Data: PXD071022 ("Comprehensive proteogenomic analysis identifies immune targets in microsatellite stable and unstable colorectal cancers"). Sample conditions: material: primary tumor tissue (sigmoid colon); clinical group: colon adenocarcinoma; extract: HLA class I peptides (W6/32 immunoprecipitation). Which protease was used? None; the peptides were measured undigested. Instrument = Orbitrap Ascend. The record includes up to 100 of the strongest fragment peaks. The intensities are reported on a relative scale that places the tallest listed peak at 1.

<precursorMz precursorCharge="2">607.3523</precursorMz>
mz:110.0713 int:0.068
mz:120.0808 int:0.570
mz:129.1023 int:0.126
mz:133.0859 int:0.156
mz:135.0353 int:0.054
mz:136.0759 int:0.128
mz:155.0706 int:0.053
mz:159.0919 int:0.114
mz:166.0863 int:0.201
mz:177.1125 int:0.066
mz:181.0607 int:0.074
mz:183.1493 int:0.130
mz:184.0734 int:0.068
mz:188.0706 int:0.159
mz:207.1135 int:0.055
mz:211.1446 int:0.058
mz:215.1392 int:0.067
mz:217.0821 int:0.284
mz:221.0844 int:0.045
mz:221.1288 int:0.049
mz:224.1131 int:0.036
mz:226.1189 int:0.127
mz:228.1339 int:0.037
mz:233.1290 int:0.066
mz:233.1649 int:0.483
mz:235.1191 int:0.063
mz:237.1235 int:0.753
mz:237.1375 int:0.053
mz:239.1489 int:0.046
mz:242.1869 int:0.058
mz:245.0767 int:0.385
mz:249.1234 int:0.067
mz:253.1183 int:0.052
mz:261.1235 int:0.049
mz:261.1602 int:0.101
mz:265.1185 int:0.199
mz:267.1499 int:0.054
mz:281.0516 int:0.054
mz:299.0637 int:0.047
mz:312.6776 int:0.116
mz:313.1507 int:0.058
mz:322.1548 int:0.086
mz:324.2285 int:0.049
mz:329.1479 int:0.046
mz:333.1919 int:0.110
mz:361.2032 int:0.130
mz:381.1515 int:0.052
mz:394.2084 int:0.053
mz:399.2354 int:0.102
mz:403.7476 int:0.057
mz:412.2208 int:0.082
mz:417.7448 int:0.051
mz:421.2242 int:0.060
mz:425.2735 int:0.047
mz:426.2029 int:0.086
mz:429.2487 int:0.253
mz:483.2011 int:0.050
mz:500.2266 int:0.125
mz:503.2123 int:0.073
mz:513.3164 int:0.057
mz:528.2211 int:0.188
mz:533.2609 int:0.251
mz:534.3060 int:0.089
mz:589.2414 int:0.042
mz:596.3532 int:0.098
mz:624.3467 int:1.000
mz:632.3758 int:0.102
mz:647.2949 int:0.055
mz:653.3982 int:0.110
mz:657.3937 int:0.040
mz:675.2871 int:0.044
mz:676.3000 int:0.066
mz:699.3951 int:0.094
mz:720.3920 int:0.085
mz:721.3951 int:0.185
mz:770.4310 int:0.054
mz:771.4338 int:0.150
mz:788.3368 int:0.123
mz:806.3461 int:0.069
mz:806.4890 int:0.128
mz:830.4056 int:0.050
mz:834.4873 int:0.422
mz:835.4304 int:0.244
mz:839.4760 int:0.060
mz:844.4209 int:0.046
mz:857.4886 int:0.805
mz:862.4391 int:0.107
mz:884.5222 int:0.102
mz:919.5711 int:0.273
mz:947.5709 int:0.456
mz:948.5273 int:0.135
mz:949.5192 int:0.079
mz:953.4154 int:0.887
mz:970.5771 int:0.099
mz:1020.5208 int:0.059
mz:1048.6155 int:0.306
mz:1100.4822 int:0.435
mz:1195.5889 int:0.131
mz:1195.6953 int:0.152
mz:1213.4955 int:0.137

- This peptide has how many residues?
  The peptide has 10 residues.

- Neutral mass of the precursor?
  (m/z − 1.00728) × 2 = 1212.690 Da.

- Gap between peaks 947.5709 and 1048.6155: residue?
  A gap of 101.0446 fits threonine (T), residue mass 101.0477.

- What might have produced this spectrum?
  RELPQPLLTF 0.99

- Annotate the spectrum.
  imm(F): 120.0808
y1: 166.0863
y2-H2O: 249.1234
b5^2: 312.6776
internal PLL: 324.2285
b6^2: 361.2032
b3: 399.2354
b7^2: 417.7448
internal PLLT: 425.2735
a5: 596.3532
b5: 624.3467
b6: 721.3951
a7: 806.4890
b7: 834.4873
a8: 919.5711
b8: 947.5709
b9: 1048.6155